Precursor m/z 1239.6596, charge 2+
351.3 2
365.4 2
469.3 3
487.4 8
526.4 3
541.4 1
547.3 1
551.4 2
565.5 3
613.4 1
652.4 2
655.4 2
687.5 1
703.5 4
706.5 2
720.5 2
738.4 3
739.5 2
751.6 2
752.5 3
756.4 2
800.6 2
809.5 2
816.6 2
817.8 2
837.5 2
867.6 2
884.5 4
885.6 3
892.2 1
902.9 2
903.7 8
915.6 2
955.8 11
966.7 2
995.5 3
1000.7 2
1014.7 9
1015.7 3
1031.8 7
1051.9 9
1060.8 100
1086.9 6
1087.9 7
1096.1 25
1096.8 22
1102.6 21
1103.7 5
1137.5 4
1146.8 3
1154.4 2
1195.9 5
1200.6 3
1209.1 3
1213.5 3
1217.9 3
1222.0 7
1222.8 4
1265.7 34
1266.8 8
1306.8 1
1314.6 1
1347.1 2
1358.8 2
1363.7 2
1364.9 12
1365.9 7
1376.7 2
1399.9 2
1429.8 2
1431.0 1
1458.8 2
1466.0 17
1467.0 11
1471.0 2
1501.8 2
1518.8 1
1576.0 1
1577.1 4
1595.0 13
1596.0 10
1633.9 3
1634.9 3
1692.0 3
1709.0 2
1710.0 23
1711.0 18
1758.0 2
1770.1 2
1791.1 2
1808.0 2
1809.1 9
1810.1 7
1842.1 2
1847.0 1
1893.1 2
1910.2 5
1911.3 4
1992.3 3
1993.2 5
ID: WTAPLTVDETVYAQSLTDK[+8.0142]PVK[+8.0142]
Estimated probability: 0.99
Next best: nothing close
Mass error: +0.9 ppm; Share of listed intensity explained: 72%; Cleavages seen: 17 of 21; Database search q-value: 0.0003; Protein match: 5-methyltetrahydropteroyltriglutamate--homocysteine methyltransferase (metE, A6QE38); Residues: 517-538; Taxon: Staphylococcus aureus; Precursor neutral mass: 2477.305 Da
Fragment assignments:
* 351.3 = y(3)
* 487.4 = y(4)
* 703.5 = y(6)
* 816.6 = y(7)
* 903.7 = y(8)
* 1031.8 = y(9)
* 1102.6 = y(10)
* 1265.7 = y(11)
* 1364.9 = y(12)
* 1466.0 = y(13)
* 1595.0 = y(14)
* 1710.0 = y(15)
* 1809.1 = y(16)
* 1910.2 = y(17)
* 955.8 = y(17)++
* 1060.8 = y(19)++
* 1096.1 = y(20)++
* 1146.8 = y(21)++
* 884.5 = b(8)
* 1014.7 = y(9)-NH3
* 1577.1 = y(14)-H2O
* 1692.0 = y(15)-H2O
* 1893.1 = y(17)-NH3
* 1051.9 = y(19)-H2O++
* 551.4 = b(5)-H2O
* 751.6 = b(7)-H2O
* 752.5 = b(7)-NH3
* 995.5 = b(9)-H2O
* 1358.8 = b(12)-H2O
* 1758.0 = b(16)-H2O
* 1015.7 = y(9)-NH3 iso1
* 1103.7 = y(10) iso1
* 1266.8 = y(11) iso1
* 1365.9 = y(12) iso1
* 1467.0 = y(13) iso1
* 1596.0 = y(14) iso1
* 1711.0 = y(15) iso1
* 1810.1 = y(16) iso1
* 1911.3 = y(17) iso1

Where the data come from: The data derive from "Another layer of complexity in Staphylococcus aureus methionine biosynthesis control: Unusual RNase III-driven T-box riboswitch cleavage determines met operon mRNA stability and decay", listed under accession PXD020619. The sample analysed here came from Staphylococcus aureus subsp. aureus str. Newman. Sample conditions: strain: Newman; material: cells; medium: chemically defined medium without methionine; treatment: methionine addition after methionine deprivation; dose: 10 mM methionine. The protease here was trypsin. The fragment scans are low resolution (about ±0.5 m/z).